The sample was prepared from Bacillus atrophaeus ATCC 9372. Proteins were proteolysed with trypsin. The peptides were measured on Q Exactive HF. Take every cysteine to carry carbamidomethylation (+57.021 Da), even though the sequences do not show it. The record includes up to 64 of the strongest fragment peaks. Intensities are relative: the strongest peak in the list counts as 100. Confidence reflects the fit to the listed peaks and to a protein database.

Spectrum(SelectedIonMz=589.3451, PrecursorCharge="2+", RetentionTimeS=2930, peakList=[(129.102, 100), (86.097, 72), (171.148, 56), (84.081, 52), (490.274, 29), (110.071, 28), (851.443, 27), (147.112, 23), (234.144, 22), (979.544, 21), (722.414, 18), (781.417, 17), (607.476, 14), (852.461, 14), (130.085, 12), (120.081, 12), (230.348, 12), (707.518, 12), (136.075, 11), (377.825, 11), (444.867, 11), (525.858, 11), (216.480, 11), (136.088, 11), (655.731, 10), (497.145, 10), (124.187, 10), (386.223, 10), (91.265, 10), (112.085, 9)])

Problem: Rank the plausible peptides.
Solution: VVKEVFLESK [secure, 99%]

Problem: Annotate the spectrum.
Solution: 129.10 (y1-H2O), 86.10 (immonium L/I), 171.15 (a2), 84.08 (immonium K-NH3), 490.27 (y8++), 851.44 (y7), 147.11 (y1), 234.14 (y2), 979.54 (y8), 722.41 (y6), 130.09 (y1-NH3), 120.08 (immonium F)

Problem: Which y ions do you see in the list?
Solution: y1, y2, y6, y7 and y8.

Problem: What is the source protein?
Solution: Teichoic acid biosynthesis protein F (BATR1942_15750, A0ABN3ZDI9), residues 721 to 730.

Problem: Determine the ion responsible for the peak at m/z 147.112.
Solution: The ion observed at m/z 147.112 is y1. It represents the last residue (K), charge 1+.